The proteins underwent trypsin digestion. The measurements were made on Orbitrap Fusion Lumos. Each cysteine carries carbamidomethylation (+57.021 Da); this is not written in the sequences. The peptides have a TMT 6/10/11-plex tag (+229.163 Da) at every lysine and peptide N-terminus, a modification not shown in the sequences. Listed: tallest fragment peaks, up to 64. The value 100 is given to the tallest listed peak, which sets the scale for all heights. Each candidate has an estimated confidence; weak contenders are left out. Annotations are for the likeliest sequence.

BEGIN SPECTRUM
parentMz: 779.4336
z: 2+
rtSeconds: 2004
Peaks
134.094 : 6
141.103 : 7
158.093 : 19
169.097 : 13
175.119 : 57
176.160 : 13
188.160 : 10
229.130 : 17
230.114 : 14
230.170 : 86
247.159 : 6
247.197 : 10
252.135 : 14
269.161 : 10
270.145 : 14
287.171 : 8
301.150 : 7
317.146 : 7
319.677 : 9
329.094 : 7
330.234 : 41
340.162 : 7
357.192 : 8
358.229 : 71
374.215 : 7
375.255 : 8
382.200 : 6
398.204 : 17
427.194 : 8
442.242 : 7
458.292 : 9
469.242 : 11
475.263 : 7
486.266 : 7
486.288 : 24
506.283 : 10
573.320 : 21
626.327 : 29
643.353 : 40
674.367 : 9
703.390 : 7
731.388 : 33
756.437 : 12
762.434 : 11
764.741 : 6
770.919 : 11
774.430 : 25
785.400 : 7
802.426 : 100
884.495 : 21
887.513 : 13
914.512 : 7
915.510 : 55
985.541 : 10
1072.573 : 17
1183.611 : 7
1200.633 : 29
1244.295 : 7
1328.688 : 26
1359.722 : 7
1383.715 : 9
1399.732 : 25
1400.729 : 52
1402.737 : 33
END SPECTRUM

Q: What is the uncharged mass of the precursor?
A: The value is 1556.853 Da, the product of (m/z − 1.00728) and 2.

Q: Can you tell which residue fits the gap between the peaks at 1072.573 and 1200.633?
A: They sit 128.060 apart, and that matches glutamine (Q) (residue mass 128.059).

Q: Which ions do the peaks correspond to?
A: y1 = 175.119, y3 = 374.215, y4 = 475.263, y6 = 643.353, y7 = 756.437, y9 = 884.495, y10 = 985.541, y11 = 1072.573, y12 = 1200.633, b1 = 358.229, b2 = 486.288, b3 = 573.320, b4 = 674.367, b5 = 731.388, b6 = 802.426, b7 = 915.510, y1-NH3 = 158.093, y2-NH3 = 229.130, y3-NH3 = 357.192, y6-NH3 = 626.327, y12-NH3 = 1183.611, b6-NH3 = 785.400, a1 = 330.234, a2 = 458.292, a5 = 703.390, a6 = 774.430, a7 = 887.513, precursor-NH3++ = 770.919, internal-PA-CO = 141.103, internal-PA = 169.097, internal-TQ = 230.114, internal-PAT-H2O = 252.135, internal-PAT = 270.145, internal-ATQ = 301.150, internal-QST = 317.146, internal-PATQ = 398.204, internal-PATQA = 469.242, tag ion = 230.170

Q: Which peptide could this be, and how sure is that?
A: QQSTGAIPATQAR (99%)

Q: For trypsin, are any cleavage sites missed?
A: Missed sites: 0.

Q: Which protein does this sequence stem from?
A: Target of Myb1 membrane trafficking protein (Tom1, O88746), residues 403 to 415.

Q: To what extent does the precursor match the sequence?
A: The theoretical m/z is 779.4310, which gives an error of +3.4 ppm.